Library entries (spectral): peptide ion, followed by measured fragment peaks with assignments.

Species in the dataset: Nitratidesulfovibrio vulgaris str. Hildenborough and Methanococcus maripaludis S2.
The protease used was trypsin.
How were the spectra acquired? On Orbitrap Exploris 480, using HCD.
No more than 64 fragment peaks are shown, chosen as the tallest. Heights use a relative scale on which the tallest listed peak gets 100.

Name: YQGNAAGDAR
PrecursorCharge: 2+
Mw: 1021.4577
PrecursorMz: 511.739
- 731.346:100 = y8
- 136.076:65 = immonium Y
- 246.157:32 = y2
- 181.098:30
- 489.243:18 = y5
- 292.130:18 = b2
- 842.379:15 = y9-NH3
- 560.281:13 = y6
- 418.208:11 = y4
- 674.326:10 = y7
- 421.200:10 = y9-H2O++
- 275.103:8 = b2-NH3
- 859.405:6 = y9
- 714.320:6 = y8-NH3
- 354.141:5
- 494.218:4
- 349.152:4 = b3
- 266.121:4
- 283.106:3
- 147.045:3
- 265.119:3
- 175.120:3 = y1
- 247.186:3
- 181.063:3
- 258.075:3
- 825.351:2
- 129.103:2
- 380.159:2
- 446.169:2 = b4-NH3
- 264.136:2 = a2
- 186.089:2 = internal QG
- 503.226:2 = prec-NH3++
- 147.114:2
- 596.250:2
- 365.192:2
- 485.710:2
- 430.204:2 = y9++
- 425.179:1
- 361.184:1 = y3
- 742.303:1
- 493.354:1
- 158.094:1 = y1-NH3
- 181.118:1
- 326.148:1
- 675.316:1
- 534.233:1 = b5
- 119.050:1
- 408.153:1
- 870.380:1
- 237.125:1
- 371.168:1 = internal QGNA
- 428.161:1
- 136.065:1
- 486.200:1
- 202.087:1
$$$$
Conf.: 99%

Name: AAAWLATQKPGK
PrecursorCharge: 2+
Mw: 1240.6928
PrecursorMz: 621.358
- 729.429:100 = y7
- 842.514:71 = y8
- 159.092:56 = immonium W
- 129.103:47 = y1-H2O
- 658.391:37 = y6
- 301.189:35 = y3
- 400.200:29 = b4
- 463.267:28
- 700.402:25
- 372.205:23 = a4
- 866.962:20
- 1028.594:20 = y9
- 925.525:19
- 214.120:19 = b3
- 514.799:19 = y9++
- 143.082:19 = b2
- 215.141:17
- 187.145:17
- 258.123:17 = internal AW
- 513.285:16 = b5
- 357.226:15
- 615.333:15
- 314.173:14
- 550.319:14 = y10++
- 215.104:13
- 272.176:13
- 810.416:12
- 175.120:12
- 828.494:12
- 442.246:11 = internal AAWL
- 147.113:11 = y1
- 429.292:11
- 612.356:11 = prec-H2O++
- 485.288:10 = a5
- 115.087:10 = a2
- 136.076:10
- 795.438:9
- 557.345:9 = y5
- 927.564:9
- 721.368:9
- 711.419:9 = y7-H2O
- 603.343:9
- 371.209:9 = internal AWL
- 866.469:8
- 973.498:8
- 778.879:8
- 838.957:8
- 157.134:8 = internal LA-CO
- 612.844:7 = prec-NH3++
- 908.500:7
- 240.135:7
- 506.289:7 = y9-NH3++
- 542.332:7
- 329.162:7 = internal AAW
- 611.857:7
- 809.917:7
- 187.109:7 = y2-NH3
- 1026.593:7
- 1099.625:6 = y10
- 358.210:6 = internal TQK
- 468.263:6
- 185.129:6 = internal LA
- 599.349:6
- 414.240:6 = internal LATQ
$$$$
Conf.: 99%